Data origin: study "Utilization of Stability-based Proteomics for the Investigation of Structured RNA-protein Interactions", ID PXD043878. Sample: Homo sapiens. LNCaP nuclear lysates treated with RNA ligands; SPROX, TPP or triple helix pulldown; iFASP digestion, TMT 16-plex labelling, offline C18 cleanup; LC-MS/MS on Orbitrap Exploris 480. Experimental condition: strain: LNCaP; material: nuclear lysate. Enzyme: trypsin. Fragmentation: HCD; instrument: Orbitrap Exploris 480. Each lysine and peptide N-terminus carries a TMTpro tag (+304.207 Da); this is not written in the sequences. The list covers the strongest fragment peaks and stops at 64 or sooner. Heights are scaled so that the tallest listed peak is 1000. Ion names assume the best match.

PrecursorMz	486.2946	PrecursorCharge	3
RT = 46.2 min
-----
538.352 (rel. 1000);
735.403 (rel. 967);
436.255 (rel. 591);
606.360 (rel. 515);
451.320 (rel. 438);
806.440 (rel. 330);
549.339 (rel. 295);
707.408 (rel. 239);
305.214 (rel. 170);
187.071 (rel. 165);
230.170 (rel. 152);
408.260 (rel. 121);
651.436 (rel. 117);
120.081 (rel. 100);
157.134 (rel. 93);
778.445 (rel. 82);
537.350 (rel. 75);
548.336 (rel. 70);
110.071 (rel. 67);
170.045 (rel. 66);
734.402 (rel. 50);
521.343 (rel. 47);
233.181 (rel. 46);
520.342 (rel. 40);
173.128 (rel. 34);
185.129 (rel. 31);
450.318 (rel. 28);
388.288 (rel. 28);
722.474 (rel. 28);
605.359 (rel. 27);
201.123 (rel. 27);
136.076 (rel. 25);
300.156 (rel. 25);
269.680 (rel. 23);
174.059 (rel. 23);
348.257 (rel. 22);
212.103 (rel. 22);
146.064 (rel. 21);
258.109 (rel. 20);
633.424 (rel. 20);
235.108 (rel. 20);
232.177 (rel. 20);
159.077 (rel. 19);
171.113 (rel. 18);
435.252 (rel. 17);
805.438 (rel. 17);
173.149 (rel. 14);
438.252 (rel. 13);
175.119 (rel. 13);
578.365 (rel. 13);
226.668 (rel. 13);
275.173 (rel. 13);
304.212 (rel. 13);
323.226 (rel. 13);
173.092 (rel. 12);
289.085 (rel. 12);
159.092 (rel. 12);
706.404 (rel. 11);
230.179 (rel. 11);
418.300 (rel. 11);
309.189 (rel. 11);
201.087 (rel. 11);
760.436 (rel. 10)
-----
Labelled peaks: 157.13 -> internal-AL-CO, 159.08 -> internal-GE-CO, 171.11 -> internal-LG, 173.09 -> internal-EA-CO, 173.13 -> internal-LS-CO, 185.13 -> internal-AL, 187.07 -> internal-GE, 201.09 -> internal-EA, 201.12 -> internal-LS, 258.11 -> internal-GEA, 269.68 -> y2++, 300.16 -> internal-LGE, 305.21 -> cleaved tag, 408.26 -> a1, 436.26 -> b1, 451.32 -> y1, 520.34 -> y2-H2O, 521.34 -> a2, 538.35 -> y2, 549.34 -> b2, 578.37 -> a3, 606.36 -> b3, 633.42 -> y3-H2O, 651.44 -> y3, 707.41 -> a4, 722.47 -> y4, 735.40 -> b4, 778.45 -> a5, 806.44 -> b5
Matches:
- MLGEALSK - 0.99
Modifications: only the fixed ones
Calculated mass: 1455.8616 Da
Mass error: +0.2 ppm
Explained intensity: 84%
Cleavages seen: 7 of 7
From protein: Prohibitin-2 (PHB2, Q99623)
Residues: 237-244
Organism: Homo sapiens
Precursor neutral mass: 1455.862 Da